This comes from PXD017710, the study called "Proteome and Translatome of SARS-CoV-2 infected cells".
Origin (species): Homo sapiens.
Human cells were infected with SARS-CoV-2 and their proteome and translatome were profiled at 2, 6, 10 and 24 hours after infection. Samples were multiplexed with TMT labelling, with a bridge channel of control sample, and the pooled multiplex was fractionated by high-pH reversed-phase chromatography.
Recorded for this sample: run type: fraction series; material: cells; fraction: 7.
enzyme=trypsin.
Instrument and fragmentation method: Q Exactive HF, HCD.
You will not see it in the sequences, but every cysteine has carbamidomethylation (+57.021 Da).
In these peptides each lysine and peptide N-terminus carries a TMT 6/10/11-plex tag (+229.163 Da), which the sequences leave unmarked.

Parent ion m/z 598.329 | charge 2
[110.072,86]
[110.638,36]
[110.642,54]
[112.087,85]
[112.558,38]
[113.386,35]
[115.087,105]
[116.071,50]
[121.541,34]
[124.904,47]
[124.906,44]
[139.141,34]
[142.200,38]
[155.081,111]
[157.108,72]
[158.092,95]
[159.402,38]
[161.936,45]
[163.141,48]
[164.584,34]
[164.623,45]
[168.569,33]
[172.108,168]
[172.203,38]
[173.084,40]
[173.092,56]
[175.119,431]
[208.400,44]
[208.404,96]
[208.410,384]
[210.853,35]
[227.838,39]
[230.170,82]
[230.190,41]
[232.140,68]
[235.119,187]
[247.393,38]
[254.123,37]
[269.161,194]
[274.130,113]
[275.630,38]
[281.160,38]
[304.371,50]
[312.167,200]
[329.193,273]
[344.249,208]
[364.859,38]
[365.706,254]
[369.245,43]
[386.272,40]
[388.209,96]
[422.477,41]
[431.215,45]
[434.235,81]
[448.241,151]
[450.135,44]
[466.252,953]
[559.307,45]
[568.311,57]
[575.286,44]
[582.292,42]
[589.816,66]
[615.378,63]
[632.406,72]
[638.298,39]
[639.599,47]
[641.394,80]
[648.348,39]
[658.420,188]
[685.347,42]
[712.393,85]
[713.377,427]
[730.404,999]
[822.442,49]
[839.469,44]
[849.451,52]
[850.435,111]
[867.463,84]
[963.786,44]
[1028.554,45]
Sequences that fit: {"RTAGDHPGR": 0.99}
Modifications: only the fixed ones
Elemental formula: C46[13C]4H83N18[15N]O15
Bond coverage: 7 of 8
Protein: Glutamine--fructose-6-phosphate aminotransferase [isomerizing] 1 (GFPT1, Q06210)
Location: 314-322
Measured neutral mass: 1194.643 Da
Order taken from the database: T2-A3
Peak identities: 175.119 = y1, 232.140 = y2, 329.193 = y3, 466.252 = y4, 638.298 = y6, 386.272 = b1, 615.378 = b4, 730.404 = b5, 365.706 = b5^2+, 867.463 = b6, 434.235 = b6^2+, 157.108 = y1-H2O, 158.092 = y1-NH3, 312.167 = y3-NH3, 448.241 = y4-H2O, 712.393 = b5-H2O, 713.377 = b5-NH3, 849.451 = b6-H2O, 850.435 = b6-NH3, 839.469 = a6, 589.816 = precursor-NH3^2+, 155.081 = internal PG, 173.092 = internal TA, 235.119 = internal HP, 110.072 = immonium H, 112.087 = immonium R-NH3, 230.170 = tag ion